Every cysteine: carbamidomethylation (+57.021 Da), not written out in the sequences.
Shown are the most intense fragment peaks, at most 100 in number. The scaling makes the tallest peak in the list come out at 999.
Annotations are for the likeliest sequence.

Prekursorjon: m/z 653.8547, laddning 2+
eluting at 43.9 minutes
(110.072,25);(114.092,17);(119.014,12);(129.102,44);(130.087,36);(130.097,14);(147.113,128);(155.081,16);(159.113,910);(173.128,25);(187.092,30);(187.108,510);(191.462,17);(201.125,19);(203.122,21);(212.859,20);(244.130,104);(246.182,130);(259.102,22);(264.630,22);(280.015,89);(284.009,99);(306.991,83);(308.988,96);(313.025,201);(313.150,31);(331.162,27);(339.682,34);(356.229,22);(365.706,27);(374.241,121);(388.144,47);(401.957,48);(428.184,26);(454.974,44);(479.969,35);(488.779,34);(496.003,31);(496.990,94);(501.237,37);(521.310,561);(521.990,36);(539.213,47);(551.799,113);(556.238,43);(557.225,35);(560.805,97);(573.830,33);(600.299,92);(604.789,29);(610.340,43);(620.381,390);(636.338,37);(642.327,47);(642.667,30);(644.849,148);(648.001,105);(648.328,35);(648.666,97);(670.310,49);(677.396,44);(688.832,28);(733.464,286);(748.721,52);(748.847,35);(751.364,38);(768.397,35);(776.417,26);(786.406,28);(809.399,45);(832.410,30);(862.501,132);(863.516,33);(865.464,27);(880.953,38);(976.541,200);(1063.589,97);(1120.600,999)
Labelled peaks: {"y1+ +K": 147.113, "y2+ +V": 246.182, "y3+ +Q": 374.241, "y4+ +F": 521.310, "y5+ +V": 620.381, "y6+ +L": 733.464, "y7+ +E": 862.501, "y8+ +N": 976.541, "y8++": 488.779, "y9+ +S": 1063.589, "y10+ +G": 1120.600, "y10++": 560.805, "y11++ +V": 610.340, "b2+ +SV": 187.108, "b3+ +G": 244.130, "b4+ +S": 331.162, "b8+": 786.406, "y1-H2O+": 129.102, "y1-NH3+": 130.087, "y3-H2O+": 356.229, "y10-H2O++": 551.799, "b4-H2O+": 313.150, "b5-NH3+": 428.184, "b6-H2O+": 556.238, "b6-NH3+": 557.225, "b7-NH3+": 670.310, "b8-H2O+": 768.397, "a2+": 159.113, "precursor-H2O++": 644.849, "internal GSN": 259.102, "internal GSNE": 388.144}
Leading candidate: SVGSNELVFQVK (confident)
Molecular formula: C58H95N15O19
Matched intensity: 72%
Bond coverage: 11 of 11
From protein: Signal transducer and activator of transcription 5A (STAT5A, P42229)
Protein's organism: Homo sapiens

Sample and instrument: Sample: Homo sapiens. Fragment ions were generated by HCD.